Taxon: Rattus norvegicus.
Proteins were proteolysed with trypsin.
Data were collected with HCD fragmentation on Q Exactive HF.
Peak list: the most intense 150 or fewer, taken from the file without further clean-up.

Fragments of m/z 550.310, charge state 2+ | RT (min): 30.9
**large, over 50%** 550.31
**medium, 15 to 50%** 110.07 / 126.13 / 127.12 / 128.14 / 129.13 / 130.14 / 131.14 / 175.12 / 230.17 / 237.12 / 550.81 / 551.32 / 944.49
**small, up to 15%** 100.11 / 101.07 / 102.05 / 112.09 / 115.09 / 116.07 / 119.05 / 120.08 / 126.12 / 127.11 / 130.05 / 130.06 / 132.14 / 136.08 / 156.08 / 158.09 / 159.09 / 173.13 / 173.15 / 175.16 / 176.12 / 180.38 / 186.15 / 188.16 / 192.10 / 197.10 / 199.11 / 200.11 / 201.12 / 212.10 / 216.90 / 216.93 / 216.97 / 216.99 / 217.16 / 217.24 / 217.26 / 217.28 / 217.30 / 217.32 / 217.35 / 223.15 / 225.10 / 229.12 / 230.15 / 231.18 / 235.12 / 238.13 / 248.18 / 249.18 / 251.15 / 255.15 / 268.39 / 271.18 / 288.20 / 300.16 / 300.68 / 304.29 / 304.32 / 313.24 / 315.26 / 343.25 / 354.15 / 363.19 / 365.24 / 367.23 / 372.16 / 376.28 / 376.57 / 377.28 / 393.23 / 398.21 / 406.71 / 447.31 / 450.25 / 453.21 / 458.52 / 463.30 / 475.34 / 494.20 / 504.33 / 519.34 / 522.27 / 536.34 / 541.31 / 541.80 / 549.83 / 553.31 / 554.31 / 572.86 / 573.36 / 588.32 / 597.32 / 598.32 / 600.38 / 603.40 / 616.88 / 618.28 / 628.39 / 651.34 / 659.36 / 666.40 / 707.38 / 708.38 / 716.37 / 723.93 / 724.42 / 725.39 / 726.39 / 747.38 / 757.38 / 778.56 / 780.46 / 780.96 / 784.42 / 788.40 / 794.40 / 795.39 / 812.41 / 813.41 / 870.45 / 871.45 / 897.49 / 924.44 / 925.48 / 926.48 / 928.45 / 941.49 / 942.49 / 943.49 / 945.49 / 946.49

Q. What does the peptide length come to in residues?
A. The peptide has 7 residues.

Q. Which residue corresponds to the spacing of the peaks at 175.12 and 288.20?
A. Gap of 113.08 observed, consistent with residue mass 113.08 for leucine or isoleucine (L/I).

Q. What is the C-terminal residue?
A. It is arginine (R).

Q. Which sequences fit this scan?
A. (tmt)-YGFQSLR, probability 99%

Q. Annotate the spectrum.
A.
Imm-Q 101.07
Imm-R-NH3 112.09
Imm-F 120.08
reporter 126.12
reporter 126.13
reporter 127.12
reporter 128.14
reporter 129.13
reporter 130.14
reporter 131.14
reporter 13C 132.14
Imm-Y 136.08
y1-NH3 158.09
y1 175.12
y1 13C 176.12
whole tag 230.17
whole tag 13C 231.18
y2-NH3 271.18
y2 288.20
a1 365.24
b1 393.23
b2 450.25
parent-H2O 2+ 541.31
parent-NH3 2+ 541.80
parent 2+ 550.31
parent 2+ 13C 550.81
b3 597.32
b3 13C 598.32
y6 707.38
y6 13C 708.38
b4 725.39
b4 13C 726.39
a5 784.42
b5-H2O 794.40
b5-NH3 795.39
b5 812.41
b5 13C 813.41
b6 925.48